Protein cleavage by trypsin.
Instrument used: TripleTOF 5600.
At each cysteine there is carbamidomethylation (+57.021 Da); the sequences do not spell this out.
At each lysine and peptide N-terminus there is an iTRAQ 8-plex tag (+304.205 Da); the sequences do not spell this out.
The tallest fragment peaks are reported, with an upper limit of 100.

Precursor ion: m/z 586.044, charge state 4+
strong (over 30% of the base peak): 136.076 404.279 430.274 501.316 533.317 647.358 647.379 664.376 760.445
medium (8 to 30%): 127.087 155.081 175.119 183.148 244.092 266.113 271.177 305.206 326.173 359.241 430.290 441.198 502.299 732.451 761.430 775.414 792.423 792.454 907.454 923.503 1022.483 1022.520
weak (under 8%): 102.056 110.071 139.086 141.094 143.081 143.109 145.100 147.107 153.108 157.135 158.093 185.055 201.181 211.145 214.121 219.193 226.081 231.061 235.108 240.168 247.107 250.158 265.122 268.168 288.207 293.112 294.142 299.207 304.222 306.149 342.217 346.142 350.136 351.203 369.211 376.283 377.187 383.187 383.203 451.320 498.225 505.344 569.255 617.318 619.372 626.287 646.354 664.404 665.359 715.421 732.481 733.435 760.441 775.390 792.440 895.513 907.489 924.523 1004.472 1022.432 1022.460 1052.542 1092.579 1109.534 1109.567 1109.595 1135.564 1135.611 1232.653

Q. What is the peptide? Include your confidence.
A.
- VENLYEGPLDDQYAAAIR [0.99]

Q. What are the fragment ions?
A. 102.06 Imm-E | 127.09 int. GP-CO | 136.08 Imm-Y | 143.08 int. AA | 155.08 int. GP | 158.09 y1-NH3 | 175.12 y1 | 183.15 int. PL-CO | 211.15 int. PL | 214.12 int. AAA | 226.08 int. EN-H2O | 231.06 int. DD | 235.11 int. YA | 244.09 int. EN | 268.17 int. GPL | 271.18 y2-NH3 | 288.21 y2 | 293.11 int. YE | 305.21 intact tag | 326.17 int. PLD | 342.22 y3-NH3 | 350.14 int. YEG | 359.24 y3 | 376.28 a1 | 383.19 int. GPLD | 404.28 b1 | 430.27 y4 | 441.20 int. PLDD | 501.32 y5 | 533.32 b2 | 569.26 int. PLDDQ | 619.37 a3 | 647.36 b3 | 664.38 y6 | 732.45 a4 | 760.45 b4 | 775.41 y7-NH3 | 792.44 y7 | 895.51 a5 | 907.45 y8 | 923.50 b5 | 1004.47 y9-H2O | 1022.48 y9 | 1052.54 b6 | 1109.57 b7 | 1135.56 y10 | 1232.65 y11

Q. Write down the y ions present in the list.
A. y1, y2, y3, y4, y5, y6, y7, y8, y9, y10 and y11.